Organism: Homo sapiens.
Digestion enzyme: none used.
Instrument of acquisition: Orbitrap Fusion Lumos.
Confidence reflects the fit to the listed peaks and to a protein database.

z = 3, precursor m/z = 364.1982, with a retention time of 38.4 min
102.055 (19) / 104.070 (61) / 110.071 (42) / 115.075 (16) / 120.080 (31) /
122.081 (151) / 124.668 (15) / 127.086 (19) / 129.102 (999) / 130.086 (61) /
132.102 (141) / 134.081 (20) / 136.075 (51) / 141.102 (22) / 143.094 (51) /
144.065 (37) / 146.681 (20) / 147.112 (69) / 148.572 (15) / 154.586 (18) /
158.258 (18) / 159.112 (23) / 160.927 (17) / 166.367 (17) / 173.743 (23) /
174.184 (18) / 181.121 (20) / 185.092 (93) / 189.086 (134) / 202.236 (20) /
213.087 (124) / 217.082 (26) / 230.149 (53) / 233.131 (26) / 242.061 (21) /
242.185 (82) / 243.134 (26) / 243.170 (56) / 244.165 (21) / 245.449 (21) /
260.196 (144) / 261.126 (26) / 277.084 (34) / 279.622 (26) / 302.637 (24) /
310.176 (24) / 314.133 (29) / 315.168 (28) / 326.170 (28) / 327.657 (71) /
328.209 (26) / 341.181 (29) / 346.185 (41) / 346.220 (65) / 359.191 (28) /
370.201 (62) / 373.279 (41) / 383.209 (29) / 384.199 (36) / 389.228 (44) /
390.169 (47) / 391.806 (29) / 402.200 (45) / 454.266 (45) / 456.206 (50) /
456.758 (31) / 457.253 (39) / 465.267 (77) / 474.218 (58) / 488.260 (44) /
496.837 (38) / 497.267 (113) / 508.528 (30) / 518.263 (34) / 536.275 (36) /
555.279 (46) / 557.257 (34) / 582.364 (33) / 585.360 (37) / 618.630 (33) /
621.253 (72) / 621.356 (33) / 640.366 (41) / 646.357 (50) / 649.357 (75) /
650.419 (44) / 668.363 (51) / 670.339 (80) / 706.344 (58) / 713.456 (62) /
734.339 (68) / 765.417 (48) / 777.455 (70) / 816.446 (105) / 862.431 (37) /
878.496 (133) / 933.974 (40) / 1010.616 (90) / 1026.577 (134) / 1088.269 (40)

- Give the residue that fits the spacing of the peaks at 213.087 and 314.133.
  The separation is 101.046, consistent with threonine (T) at residue mass 101.048.

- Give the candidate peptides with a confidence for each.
  PDTKEM(+15.99)LKL (confidence 0.99)

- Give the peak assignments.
  Imm-E 102.055
y1 132.102
a2 185.092
b2 213.087
y2-18 242.185
y2-17 243.170
y2 260.196
b3 314.133
y3 373.279
y6^2 389.228
y8-64^2 465.267
y8-18^2 488.260
y8^2 497.267
y5-64 585.360
y5 649.357
y6-64 713.456
y6 777.455
y7 878.496

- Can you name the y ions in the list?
  y1, y2, y3, y5, y6, y7 and y8.

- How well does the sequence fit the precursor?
  m/z (calc) = 364.1986; error = -1.1 ppm.

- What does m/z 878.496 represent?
  Peak at m/z 878.496, assigned y7: the last 7 residues (TKEMLKL), charge 1+.

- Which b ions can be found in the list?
  b2 and b3.